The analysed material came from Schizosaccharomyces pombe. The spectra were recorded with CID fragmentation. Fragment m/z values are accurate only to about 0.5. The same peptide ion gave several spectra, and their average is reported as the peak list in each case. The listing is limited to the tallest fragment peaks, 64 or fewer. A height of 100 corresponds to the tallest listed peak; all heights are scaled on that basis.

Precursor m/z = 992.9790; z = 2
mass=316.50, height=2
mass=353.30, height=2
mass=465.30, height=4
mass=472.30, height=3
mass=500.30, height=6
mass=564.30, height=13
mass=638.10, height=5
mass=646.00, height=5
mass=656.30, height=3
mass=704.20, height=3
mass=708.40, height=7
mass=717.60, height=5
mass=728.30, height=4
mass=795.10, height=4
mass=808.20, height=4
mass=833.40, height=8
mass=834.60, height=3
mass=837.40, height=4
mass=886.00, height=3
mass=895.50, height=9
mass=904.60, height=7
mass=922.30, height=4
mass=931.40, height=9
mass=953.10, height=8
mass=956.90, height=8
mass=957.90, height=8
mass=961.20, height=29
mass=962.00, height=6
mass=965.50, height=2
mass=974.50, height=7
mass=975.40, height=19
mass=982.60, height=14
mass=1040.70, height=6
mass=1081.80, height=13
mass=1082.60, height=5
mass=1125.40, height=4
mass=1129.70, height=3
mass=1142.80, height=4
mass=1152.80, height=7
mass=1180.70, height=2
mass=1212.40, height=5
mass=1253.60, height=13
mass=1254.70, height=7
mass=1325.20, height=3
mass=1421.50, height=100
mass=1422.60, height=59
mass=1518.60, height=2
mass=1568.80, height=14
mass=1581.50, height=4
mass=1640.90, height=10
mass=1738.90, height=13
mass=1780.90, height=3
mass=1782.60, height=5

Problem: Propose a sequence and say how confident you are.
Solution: {"M[Oxidation]VVAM[Oxidation]PATAVSWAAYEAGK": 0.99}

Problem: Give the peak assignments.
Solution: 564.30 [b5], 833.40 [b8], 834.60 [b8 13C], 895.50 [y8], 904.60 [b9], 965.50 [y9-NH3], 982.60 [y9], 1081.80 [y10], 1152.80 [y11], 1253.60 [y12], 1254.70 [y12 13C], 1421.50 [y14], 1422.60 [y14 13C], 1568.80 [y15], 1738.90 [y17]

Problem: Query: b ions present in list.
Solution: b5, b8 and b9.